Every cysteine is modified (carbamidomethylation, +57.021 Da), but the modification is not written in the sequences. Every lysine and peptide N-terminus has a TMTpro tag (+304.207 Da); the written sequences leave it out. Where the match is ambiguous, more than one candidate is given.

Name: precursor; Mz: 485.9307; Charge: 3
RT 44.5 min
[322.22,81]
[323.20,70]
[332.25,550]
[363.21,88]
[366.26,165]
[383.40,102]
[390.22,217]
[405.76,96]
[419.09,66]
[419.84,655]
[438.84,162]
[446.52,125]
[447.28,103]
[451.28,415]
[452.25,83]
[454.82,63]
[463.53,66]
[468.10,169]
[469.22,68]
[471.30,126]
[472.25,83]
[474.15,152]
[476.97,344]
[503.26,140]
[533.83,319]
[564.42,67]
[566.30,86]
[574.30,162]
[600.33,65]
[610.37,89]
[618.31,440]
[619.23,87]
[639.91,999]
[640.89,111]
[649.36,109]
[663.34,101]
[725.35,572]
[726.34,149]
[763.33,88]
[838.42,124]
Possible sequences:
1. AAYDIEVNTR	0.99
Calculated monoisotopic mass: 1454.7690 Da | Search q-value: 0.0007 | Source protein: Flotillin-1 (FLOT1, O75955) | Neutral mass: 1454.770 Da | Order taken from the database: A1-Y3, E6-V7, N8-R10
Peak identities: 366.26: y6(2+), 390.22: y3, 419.84: b5(2+), 471.30: y4-H2O, 533.83: b7(2+), 600.33: y5-H2O, 610.37: b3, 618.31: y5, 619.23: y5+i, 725.35: b4, 726.34: b4+i, 838.42: b5

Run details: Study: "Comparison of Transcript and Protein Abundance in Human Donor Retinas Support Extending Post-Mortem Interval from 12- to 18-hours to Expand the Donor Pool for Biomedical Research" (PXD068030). The specimen is from Homo sapiens. Proteins were subjected to digestion with trypsin. Note that the data were acquired on Orbitrap Eclipse with CID fragmentation. The fragment scans are low resolution (about ±0.5 m/z).